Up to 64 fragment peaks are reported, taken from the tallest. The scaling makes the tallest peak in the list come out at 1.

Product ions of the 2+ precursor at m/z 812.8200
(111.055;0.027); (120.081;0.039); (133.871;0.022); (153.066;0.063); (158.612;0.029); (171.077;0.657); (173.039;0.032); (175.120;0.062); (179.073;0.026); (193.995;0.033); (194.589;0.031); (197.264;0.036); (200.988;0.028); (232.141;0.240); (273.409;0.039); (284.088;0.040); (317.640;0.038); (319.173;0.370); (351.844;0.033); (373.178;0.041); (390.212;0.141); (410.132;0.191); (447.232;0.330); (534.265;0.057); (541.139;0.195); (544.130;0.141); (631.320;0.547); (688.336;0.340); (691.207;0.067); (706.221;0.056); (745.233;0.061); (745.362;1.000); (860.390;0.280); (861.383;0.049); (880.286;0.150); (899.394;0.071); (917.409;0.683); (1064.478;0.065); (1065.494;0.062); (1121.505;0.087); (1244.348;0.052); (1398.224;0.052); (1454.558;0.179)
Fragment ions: 175.120 -> y1, 232.141 -> y2, 319.173 -> y3, 390.212 -> y4, 447.232 -> y5, 534.265 -> y6, 631.320 -> y7, 688.336 -> y8, 745.362 -> y9, 373.178 -> y9^2, 860.390 -> y10, 917.409 -> y11, 1064.478 -> y12, 1121.505 -> y13, 880.286 -> b8, 899.394 -> y11-H2O, 120.081 -> imm F
Proposed peptide: [+42.0106]-EGDC[+57.0215]GFGDGGPSGASGR (prob. 99%)
Modifications: acetylation on the N-terminus and carbamidomethylation on C4 | Molecular formula: C63H93N21O28S | Mass error: +2.1 ppm | Share of listed intensity explained: 67% | Protein match: Carboxypeptidase D (CPD, O75976) | Location: 192-208 | Order not fixed by the main ion series: E1-C4

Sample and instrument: The analysed material came from Homo sapiens. The protein sample was treated with trypsin for digestion. The experiment used HCD for fragmentation.